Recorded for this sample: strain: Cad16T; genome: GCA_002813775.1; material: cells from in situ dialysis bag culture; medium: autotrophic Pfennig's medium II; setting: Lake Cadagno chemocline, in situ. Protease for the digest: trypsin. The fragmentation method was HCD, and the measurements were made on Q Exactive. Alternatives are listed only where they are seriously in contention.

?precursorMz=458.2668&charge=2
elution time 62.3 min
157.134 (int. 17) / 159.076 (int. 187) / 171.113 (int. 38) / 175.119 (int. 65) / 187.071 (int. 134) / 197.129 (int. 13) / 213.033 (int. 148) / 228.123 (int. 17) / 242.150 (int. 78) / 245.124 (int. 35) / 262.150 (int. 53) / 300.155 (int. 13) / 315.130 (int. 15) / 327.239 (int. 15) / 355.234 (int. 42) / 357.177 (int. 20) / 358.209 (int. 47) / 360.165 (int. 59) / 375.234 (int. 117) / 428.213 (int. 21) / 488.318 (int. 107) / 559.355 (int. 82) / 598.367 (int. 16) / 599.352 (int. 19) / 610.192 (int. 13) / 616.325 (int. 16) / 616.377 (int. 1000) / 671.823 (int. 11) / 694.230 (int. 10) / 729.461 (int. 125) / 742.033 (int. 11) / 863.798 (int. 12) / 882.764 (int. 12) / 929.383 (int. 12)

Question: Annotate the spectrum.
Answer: 159.076 [a2], 171.113 [IG internal], 175.119 [y1], 187.071 [b2], 242.150 [AIG internal], 245.124 [y2-NH3], 262.150 [y2], 300.155 [b3], 355.234 [IGAI internal], 357.177 [b4], 358.209 [y3-NH3], 375.234 [y3], 428.213 [b5], 488.318 [y4], 559.355 [y5], 598.367 [y6-H2O], 599.352 [y6-NH3], 616.377 [y6], 729.461 [y7]

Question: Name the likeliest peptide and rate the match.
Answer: DAIGAILSR (99%)

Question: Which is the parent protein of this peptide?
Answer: Nucleoside diphosphate kinase (ndk, A0A2K8U5K0), residues 18 to 26.

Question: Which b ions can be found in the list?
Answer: b2, b3, b4 and b5.

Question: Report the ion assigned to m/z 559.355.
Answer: The ion at m/z 559.355 is y5, corresponding to the last 5 residues (AILSR), charge 1+.